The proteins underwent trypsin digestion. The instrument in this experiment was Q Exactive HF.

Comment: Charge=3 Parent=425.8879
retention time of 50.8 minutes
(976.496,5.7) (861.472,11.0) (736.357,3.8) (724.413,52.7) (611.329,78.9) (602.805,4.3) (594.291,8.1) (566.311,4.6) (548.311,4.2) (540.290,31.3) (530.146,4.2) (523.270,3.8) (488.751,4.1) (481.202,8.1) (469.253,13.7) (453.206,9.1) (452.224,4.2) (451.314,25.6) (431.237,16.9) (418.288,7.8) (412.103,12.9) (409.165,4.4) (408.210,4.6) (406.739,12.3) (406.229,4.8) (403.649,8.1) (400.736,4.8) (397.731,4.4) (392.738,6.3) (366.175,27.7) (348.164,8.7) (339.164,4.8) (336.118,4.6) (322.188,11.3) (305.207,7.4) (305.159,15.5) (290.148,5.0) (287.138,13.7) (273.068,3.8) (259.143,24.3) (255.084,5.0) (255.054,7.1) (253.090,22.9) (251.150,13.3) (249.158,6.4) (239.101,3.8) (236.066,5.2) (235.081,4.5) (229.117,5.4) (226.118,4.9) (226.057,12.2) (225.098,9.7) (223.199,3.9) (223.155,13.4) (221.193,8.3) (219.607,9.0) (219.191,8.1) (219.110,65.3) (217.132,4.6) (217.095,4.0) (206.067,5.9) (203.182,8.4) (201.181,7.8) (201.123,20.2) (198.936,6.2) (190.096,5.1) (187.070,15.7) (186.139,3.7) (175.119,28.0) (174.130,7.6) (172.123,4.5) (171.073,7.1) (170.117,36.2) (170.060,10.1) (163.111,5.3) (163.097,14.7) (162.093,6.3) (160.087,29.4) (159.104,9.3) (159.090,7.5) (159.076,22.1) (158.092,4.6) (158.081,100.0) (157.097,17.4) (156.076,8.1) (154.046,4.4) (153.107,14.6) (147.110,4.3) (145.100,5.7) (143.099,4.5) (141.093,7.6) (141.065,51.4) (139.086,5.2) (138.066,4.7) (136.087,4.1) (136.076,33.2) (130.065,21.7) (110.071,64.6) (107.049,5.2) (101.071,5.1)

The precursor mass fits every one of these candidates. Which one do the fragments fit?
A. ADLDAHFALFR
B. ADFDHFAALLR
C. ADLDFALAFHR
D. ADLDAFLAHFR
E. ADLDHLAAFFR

Answer: E
Matching the b and y ions to the spectrum gives 8 for A, 3 for B, 8 for C, 8 for D and 13 for E.

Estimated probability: 99%
Ion assignments: immonium H (110.071), y1-NH3 (158.092), a2 (159.076), y1 (175.119), b2 (187.070), int. AAF (290.148), y2-NH3 (305.159), y2 (322.188), int. LDH (366.175), y7++ (431.237), y3-NH3 (452.224), y3 (469.253), int. DLDH (481.202), y8++ (488.751), y4-NH3 (523.270), y4 (540.290), y10-NH3++ (594.291), y10++ (602.805), y5 (611.329), y6 (724.413), b7 (736.357), y7 (861.472), y8 (976.496)